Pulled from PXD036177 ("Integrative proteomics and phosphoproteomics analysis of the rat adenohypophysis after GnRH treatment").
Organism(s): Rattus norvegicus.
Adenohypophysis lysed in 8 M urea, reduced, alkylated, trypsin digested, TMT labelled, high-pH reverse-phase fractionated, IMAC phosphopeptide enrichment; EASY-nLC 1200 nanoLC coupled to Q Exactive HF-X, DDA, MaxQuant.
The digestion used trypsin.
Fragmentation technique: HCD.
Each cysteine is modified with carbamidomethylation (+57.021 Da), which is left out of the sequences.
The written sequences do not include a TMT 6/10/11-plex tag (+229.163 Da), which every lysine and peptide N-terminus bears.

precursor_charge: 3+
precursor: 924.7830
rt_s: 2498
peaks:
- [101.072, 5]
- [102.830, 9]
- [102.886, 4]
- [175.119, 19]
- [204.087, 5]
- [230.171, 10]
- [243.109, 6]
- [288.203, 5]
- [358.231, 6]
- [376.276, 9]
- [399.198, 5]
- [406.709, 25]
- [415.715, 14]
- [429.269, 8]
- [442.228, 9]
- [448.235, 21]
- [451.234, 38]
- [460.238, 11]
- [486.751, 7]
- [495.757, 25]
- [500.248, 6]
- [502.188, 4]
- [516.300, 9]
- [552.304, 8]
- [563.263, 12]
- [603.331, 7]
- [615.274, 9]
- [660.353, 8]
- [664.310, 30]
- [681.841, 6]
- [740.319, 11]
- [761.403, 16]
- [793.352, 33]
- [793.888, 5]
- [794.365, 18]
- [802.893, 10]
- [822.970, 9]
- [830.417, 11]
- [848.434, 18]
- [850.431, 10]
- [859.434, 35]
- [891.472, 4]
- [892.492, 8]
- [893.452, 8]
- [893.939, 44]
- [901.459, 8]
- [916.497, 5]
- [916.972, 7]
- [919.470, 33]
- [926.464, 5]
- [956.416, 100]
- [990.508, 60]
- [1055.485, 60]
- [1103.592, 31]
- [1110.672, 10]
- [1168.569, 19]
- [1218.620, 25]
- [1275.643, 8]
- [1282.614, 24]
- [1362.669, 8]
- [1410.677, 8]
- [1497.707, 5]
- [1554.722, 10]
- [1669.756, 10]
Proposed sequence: QASSGTSAALDGSQNLVYETDCLR
Est. probability: 99%
Also possible: none
Molecular formula: C111[13C]4H187N32[15N]O44S
Monoisotopic mass: 2771.3235 Da
Precursor mass error: +1.3 ppm
From protein: Golgin B1 (Golgb1, G3V6A8)
Location: 2976-2999
Stretches of unproven order: none
Fragment annotation: 101.072 = Imm-Q; 175.119 = y(1); 230.171 = cleaved tag; 243.109 = int(QN); 288.203 = y(2); 358.231 = b(1); 429.269 = b(2); 448.235 = y(3); 516.300 = b(3); 563.263 = y(4); 603.331 = b(4); 660.353 = b(5); 664.310 = y(5); 761.403 = b(6); 793.352 = y(6); 830.417 = b(7)-18; 848.434 = b(7); 891.472 = a(8); 901.459 = b(8)-18; 919.470 = b(8); 956.416 = y(7); 990.508 = b(9); 1055.485 = y(8); 1103.592 = b(10); 1168.569 = y(9); 1218.620 = b(11); 1275.643 = b(12); 1282.614 = y(10); 1362.669 = b(13); 1410.677 = y(11); 1497.707 = y(12); 1554.722 = y(13); 1669.756 = y(14)